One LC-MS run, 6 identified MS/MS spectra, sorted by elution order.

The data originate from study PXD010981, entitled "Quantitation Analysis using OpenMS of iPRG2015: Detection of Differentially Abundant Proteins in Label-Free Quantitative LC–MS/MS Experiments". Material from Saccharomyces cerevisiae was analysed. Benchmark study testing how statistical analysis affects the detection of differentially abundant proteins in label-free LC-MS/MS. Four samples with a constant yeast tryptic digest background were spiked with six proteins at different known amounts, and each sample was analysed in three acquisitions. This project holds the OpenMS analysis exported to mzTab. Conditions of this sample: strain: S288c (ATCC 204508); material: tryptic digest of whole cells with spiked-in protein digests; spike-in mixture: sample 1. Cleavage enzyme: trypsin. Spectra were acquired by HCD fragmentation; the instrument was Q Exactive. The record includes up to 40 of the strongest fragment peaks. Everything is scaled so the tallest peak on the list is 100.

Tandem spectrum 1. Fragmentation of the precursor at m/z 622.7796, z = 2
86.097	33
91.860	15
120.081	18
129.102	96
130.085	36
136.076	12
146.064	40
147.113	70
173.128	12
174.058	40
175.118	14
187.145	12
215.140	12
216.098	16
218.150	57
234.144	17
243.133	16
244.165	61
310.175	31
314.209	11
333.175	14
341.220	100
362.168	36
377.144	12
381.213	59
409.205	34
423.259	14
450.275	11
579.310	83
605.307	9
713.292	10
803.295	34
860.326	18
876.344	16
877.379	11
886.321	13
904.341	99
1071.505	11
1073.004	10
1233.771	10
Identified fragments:
147.113 y1 +K
244.165 y2 +P
341.220 y3 +P
1071.505 y9
174.058 b1 +(+42.01)-M
803.295 b6
904.341 b7 +T
129.102 y1-H2O
130.085 y1-NH3
886.321 b7-H2O
146.064 a1
876.344 a7
Candidate: (+42.01)-MNDDRETPPK (98%)
Chemical formula: C50H81N15O20S
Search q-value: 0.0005

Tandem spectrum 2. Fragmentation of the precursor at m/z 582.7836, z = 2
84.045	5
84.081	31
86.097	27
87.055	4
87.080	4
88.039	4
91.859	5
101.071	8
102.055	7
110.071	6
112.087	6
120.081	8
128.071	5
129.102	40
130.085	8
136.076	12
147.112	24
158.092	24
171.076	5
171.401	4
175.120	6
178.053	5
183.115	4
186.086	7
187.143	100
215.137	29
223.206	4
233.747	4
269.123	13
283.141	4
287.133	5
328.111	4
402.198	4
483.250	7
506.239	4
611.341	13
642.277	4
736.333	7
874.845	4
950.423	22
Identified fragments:
147.112 y1 +K
506.239 y4 +TEE
736.333 y6 +TE
950.423 y8 +VD
215.137 b2 +TI
129.102 y1-H2O
130.085 y1-NH3
187.143 a2
84.045 imm(E-H2O)
84.081 imm(K-NH3)
86.097 imm(L/I)
88.039 imm(D)
102.055 imm(E)
Candidate: TIVDTETEEK (90%)
Chemical formula: C48H81N11O22
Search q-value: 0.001

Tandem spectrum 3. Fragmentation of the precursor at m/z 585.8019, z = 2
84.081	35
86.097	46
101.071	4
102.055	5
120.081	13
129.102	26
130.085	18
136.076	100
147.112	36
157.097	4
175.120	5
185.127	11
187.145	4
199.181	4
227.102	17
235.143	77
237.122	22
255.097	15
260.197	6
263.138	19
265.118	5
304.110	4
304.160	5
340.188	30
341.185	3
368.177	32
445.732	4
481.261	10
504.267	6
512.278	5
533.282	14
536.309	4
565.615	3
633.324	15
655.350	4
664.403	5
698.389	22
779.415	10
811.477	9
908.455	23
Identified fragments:
147.112 y1 +K
260.197 y2 +L
536.309 y4 +EF
664.403 y5 +K
779.415 y6 +D
908.455 y7 +E
504.267 y8++ +V
263.138 b2 +YV
129.102 y1-H2O
130.085 y1-NH3
445.732 y7-H2O++
235.143 a2
84.081 imm(K-NH3)
86.097 imm(L/I)
102.055 imm(E)
120.081 imm(F)
136.076 imm(Y)
Candidate: YVEDKEFLK (99%)
Chemical formula: C55H83N11O17
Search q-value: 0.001

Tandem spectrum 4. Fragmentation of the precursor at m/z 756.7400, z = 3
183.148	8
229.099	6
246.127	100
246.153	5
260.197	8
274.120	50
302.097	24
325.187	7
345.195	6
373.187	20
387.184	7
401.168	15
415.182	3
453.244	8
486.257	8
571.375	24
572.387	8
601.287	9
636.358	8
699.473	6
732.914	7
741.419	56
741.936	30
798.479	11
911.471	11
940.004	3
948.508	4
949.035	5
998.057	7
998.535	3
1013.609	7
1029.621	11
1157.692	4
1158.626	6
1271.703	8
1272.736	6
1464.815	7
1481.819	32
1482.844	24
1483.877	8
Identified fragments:
260.197 y2 +IK
571.375 y5 +PLT
699.473 y6 +K
1029.621 y9 +GC(+57.02)L
1157.692 y10 +Q
1271.703 y11 +N
636.358 y11++
1481.819 y13 +PL
741.419 y13++
948.508 y17++
998.057 y18++ +V
274.120 b2 +C(+57.02)L
373.187 b3 +V
1464.815 y13-NH3
732.914 y13-NH3++
911.471 y16-NH3++
940.004 y17-NH3++
246.127 a2
345.195 a3
302.097 internal GED
325.187 internal PLN
401.168 internal VGED
415.182 internal GEDI
453.244 internal PLNQ
Candidate: C(+57.02)LVGEDIPLNQGC(+57.02)LKPLTIK (90%)
Chemical formula: C99H170N26O30S2
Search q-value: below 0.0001

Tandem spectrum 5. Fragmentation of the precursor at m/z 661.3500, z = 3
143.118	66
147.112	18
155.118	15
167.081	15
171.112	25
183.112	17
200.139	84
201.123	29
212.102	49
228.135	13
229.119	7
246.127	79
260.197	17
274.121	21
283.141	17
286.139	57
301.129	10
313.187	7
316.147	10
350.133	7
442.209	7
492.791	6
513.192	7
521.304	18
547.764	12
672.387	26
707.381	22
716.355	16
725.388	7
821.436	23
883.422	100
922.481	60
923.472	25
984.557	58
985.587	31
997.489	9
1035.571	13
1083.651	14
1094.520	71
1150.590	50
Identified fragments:
147.112 y1 +K
260.197 y2 +L
672.387 y6
984.557 y9 +PSK
492.791 y9++
1083.651 y10 +V
274.121 b2 +C(+57.02)I
246.127 a2
313.187 internal PSK
350.133 internal FSD
Candidate: C(+57.02)IYFSDIVPSKPLSDLK (90%)
Chemical formula: C91H144N20O27S
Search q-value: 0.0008

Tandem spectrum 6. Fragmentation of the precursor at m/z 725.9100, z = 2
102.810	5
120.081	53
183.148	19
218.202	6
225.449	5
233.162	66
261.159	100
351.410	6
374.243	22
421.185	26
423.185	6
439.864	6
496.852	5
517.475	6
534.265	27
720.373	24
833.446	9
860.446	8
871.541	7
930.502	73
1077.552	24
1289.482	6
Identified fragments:
421.185 y4
534.265 y5 +I
720.373 y7 +SV
833.446 y8 +I
930.502 y9 +P
261.159 b2 +FL
374.243 b3 +I
233.162 a2
120.081 imm(F)
Candidate: FLIFPISVIGC(+57.02)GK (99%)
Chemical formula: C70H111N15O16S
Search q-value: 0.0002